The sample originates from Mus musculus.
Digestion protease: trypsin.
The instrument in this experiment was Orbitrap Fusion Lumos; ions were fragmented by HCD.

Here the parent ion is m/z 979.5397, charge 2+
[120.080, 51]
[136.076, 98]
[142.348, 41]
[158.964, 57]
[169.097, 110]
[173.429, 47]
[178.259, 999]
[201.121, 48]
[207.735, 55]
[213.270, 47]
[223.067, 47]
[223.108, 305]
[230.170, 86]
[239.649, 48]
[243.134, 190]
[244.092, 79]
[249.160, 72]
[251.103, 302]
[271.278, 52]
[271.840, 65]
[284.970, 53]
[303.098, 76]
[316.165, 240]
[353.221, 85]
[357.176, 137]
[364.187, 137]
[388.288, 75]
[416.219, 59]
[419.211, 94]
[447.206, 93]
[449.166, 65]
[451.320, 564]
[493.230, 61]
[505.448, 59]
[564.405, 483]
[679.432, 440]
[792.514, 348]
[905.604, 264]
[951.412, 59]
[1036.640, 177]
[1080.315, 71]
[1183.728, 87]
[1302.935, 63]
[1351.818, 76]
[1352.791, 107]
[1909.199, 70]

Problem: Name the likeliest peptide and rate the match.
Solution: SYLENPAFMLLDLK[TMTpro]
Est. probability: 99%
Lower-ranked matches: none close

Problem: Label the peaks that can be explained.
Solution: 120.080 is imm. F | 136.076 is imm. Y | 169.097 is internal PA | 223.108 is a2 | 243.134 is internal LE | 244.092 is internal EN | 251.103 is b2 | 316.165 is internal PAF | 357.176 is internal LEN | 364.187 is b3 | 447.206 is internal PAFM | 451.320 is y1 | 493.230 is b4 | 564.405 is y2 | 679.432 is y3 | 792.514 is y4 | 905.604 is y5 | 1036.640 is y6

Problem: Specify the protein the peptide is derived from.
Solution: Lipoamide acyltransferase component of branched-chain alpha-keto acid dehydrogenase complex, mitochondrial (Dbt, P53395), residues 469 to 482.

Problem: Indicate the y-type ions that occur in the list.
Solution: y1, y2, y3, y4, y5 and y6.